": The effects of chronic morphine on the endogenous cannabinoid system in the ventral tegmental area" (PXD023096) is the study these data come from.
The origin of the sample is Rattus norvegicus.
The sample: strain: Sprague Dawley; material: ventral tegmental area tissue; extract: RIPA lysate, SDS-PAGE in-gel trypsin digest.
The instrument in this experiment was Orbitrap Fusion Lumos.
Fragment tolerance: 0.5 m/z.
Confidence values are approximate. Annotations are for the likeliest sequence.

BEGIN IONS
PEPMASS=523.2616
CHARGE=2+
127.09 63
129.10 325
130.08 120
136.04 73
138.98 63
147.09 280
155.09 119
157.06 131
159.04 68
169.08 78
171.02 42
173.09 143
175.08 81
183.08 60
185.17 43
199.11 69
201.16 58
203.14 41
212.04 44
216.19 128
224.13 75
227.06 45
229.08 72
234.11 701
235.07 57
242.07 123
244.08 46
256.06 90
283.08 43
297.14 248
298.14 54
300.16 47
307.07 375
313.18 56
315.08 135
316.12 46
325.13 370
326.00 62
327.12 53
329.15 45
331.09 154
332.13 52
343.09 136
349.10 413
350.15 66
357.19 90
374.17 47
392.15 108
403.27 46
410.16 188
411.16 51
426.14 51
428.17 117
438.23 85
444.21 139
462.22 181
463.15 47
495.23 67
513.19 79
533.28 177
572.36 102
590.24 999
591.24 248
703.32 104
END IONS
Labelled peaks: y1-H2O = 129.10 | y1 = 147.09 | b2 = 169.08 | y2-H2O = 216.19 | y2 = 234.11 | b3 = 256.06 | a4 = 315.08 | b4-H2O = 325.13 | y3-H2O = 331.09 | b4 = 343.09 | y3 = 349.10 | y3 isotope = 350.15 | a5 = 428.17 | b5-H2O = 438.23 | y4-H2O = 444.21 | y4 = 462.22 | y4 isotope = 463.15 | b6-H2O = 495.23 | b6 = 513.19 | y5 = 533.28 | y6 = 590.24 | y6 isotope = 591.24 | y7 = 703.32
Proposed sequence: (-h2o)-EGSSIGAIDSK
Match probability: 99%
Mods: dehydration on the N-terminus
Chemical formula: C43H72N12O18
Intensity explained: 60%
Backbone bonds with an ion: 9 of 10
Protein match: Citrate synthase, mitochondrial (Cs, Q8VHF5)
Location: 223-233
Measured neutral mass: 1044.509 Da